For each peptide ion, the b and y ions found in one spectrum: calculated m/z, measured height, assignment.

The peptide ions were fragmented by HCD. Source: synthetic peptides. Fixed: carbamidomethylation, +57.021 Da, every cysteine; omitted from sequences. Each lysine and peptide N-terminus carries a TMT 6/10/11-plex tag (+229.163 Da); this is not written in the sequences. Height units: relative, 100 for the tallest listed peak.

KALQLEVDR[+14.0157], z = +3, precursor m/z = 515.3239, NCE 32
189.13 : 66 y1, 294.22 : 11 b1^2+, 304.16 : 2 y2, 329.74 : 18 b2^2+, 386.28 : 28 b3^2+,
403.23 : 13 y3, 450.31 : 38 b4^2+, 506.85 : 20 b5^2+, 532.27 : 9 y4, 571.37 : 49 b6^2+,
587.43 : 2 b1, 620.91 : 13 b7^2+, 645.36 : 13 y5, 678.42 : 100 b8^2+, 771.55 : 2 b3,
773.42 : 14 y6, 886.50 : 6 y7, 899.61 : 2 b4, 957.54 : 6 y8

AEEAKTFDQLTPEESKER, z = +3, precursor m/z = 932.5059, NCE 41
175.12 : 27 y1, 301.21 : 18 b1, 304.16 : 3 y2, 374.73 : 7 y4^2+, 430.25 : 24 b2,
439.25 : 4 y5^2+, 494.30 : 11 b5^2+, 544.82 : 8 b6^2+, 552.30 : 15 y7^2+, 559.29 : 26 b3,
602.82 : 4 y8^2+, 618.36 : 9 b7^2+, 630.33 : 13 b4, 659.36 : 2 y9^2+, 661.42 : 3 y3,
675.87 : 100 b8^2+, 723.39 : 7 y10^2+, 739.90 : 38 b9^2+, 748.45 : 19 y4, 796.44 : 12 b10^2+,
846.96 : 5 b11^2+, 877.49 : 11 y5, 987.59 : 4 b5, 1006.54 : 4 y6, 1103.59 : 35 y7,
1204.64 : 10 y8, 1311.20 : 3 b17^2+, 1317.72 : 4 y9, 1350.73 : 7 b8, 1445.78 : 8 y10

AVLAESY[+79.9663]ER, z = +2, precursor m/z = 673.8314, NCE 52
175.12 : 79 y1, 301.21 : 100 b1, 304.16 : 8 y2, 400.28 : 80 b2, 513.36 : 52 b3,
547.19 : 3 y3, 584.40 : 30 b4, 634.22 : 12 y4, 713.44 : 13 b5, 800.47 : 3 b6,
834.30 : 3 y6, 947.39 : 2 y7

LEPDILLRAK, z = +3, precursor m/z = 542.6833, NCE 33
302.21 : 1 y3^2+, 343.25 : 5 b1, 358.75 : 1 y4^2+, 376.28 : 14 y1, 415.29 : 1 y5^2+,
447.31 : 10 y2, 471.84 : 100 y6^2+, 529.35 : 1 y7^2+, 577.88 : 19 y8^2+, 590.37 : 5 b8^2+,
642.40 : 6 y9^2+, 684.38 : 38 b4, 797.46 : 7 b5, 910.54 : 3 b6

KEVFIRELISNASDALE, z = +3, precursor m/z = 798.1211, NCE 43
148.06 : 100 y1, 261.14 : 62 y2, 294.22 : 16 b1^2+, 358.74 : 58 b2^2+, 408.27 : 22 b3^2+,
481.81 : 31 b4^2+, 538.35 : 27 b5^2+, 587.43 : 24 b1, 616.40 : 18 b6^2+, 680.92 : 33 b7^2+,
716.47 : 31 b2, 737.46 : 44 b8^2+, 794.01 : 31 b9^2+, 815.54 : 24 b3, 837.52 : 36 b10^2+,
894.54 : 82 b11^2+, 930.06 : 11 b12^2+, 962.61 : 9 b4, 973.58 : 18 b13^2+, 1031.09 : 96 b14^2+,
1075.69 : 11 b5